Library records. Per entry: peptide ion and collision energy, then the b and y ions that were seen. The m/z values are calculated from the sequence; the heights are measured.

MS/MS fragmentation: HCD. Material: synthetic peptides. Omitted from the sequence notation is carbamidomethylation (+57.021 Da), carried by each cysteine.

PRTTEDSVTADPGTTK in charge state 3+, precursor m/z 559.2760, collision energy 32
• 147.113	3 = y1
• 248.160	4 = y2
• 252.145	4 = y5^2
• 254.161	2 = b2
• 293.153	2 = b5^2
• 349.208	3 = y3
• 350.667	9 = b6^2
• 355.209	1 = b3
• 394.183	12 = b7^2
• 395.701	3 = y8^2
• 406.230	3 = y4
• 443.717	1 = b8^2
• 445.235	1 = y9^2
• 456.257	2 = b4
• 494.241	7 = b9^2
• 503.282	100 = y5
• 585.299	7 = b5
• 618.309	19 = y6
• 689.346	19 = y7
• 700.326	22 = b6
• 787.358	48 = b7
• 790.394	50 = y8
• 886.427	19 = b8
• 889.463	3 = y9
• 987.474	1 = b9
• 1173.538	1 = b11

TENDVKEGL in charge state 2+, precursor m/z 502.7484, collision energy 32
• 132.102	20 = y1
• 189.123	13 = y2
• 231.098	100 = b2
• 318.166	5 = y3
• 345.140	4 = b3
• 387.703	3 = y7^2
• 408.690	1 = b7^2
• 446.261	99 = y4
• 452.225	1 = y8^2
• 460.167	12 = b4
• 545.329	49 = y5
• 559.236	2 = b5
• 660.356	26 = y6
• 687.331	1 = b6
• 774.399	81 = y7
• 816.373	2 = b7
• 873.395	3 = b8
• 903.442	6 = y8

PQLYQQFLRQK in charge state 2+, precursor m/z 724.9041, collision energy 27
• 147.113	4 = y1
• 226.119	100 = b2
• 275.171	11 = y2
• 339.203	64 = b3
• 431.272	33 = y3
• 474.275	10 = y7^2
• 502.266	20 = b4
• 544.357	15 = y4
• 555.806	4 = y8^2
• 587.822	12 = b9^2
• 612.348	28 = y9^2
• 630.325	13 = b5
• 651.851	25 = b10^2
• 676.378	47 = y10^2
• 691.425	25 = y5
• 758.383	11 = b6
• 819.484	32 = y6
• 905.452	8 = b7
• 947.542	47 = y7
• 1018.536	8 = b8
• 1110.605	68 = y8
• 1174.637	16 = b9
• 1223.690	70 = y9
• 1302.695	4 = b10
• 1351.748	6 = y10